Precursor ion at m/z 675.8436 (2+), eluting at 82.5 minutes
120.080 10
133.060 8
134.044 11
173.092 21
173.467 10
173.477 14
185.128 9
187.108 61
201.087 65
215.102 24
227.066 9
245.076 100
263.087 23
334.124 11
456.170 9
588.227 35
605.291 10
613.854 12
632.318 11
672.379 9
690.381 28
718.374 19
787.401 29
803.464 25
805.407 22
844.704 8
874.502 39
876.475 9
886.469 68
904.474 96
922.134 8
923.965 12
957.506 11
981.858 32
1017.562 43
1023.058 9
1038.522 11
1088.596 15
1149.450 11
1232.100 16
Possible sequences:
  DVFDKLSVIAED (very strong)
Modified residues: none; Chemical formula: C60H95N13O22; Calculated monoisotopic mass: 1349.6715 Da; Matched intensity: 69%; Protein: Interleukin-10 receptor subunit beta (IL10RB, Q08334); Position in protein: 290-301; Organism: Homo sapiens; Measured neutral mass: 1349.673 Da; Order taken from the database: D1-V2, F3-K5
Peak assignments: immonium F (120.080), y1 (134.044), AE-CO internal (173.092), IA internal (185.128), a2 (187.108), AE internal (201.087), b2 (215.102), y2-H2O (245.076), y2 (263.087), y3 (334.124), b5 (605.291), a6 (690.381), b6 (718.374), b7-H2O (787.401), b7 (805.407), a8 (876.475), b8-H2O (886.469), b8 (904.474), b9 (1017.562), b10 (1088.596)

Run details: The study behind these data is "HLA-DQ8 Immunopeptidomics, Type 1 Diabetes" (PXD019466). The sample analysed here came from Homo sapiens. Experimental condition: material: B lymphoblastoid cells (EBV-transformed), HLA-DQ8 immunopurified peptides; extract: anti-HLA-DQ immunoaffinity, acid elution. Measurement was carried out with no protease digestion. Mass spectrometer used: Orbitrap Fusion.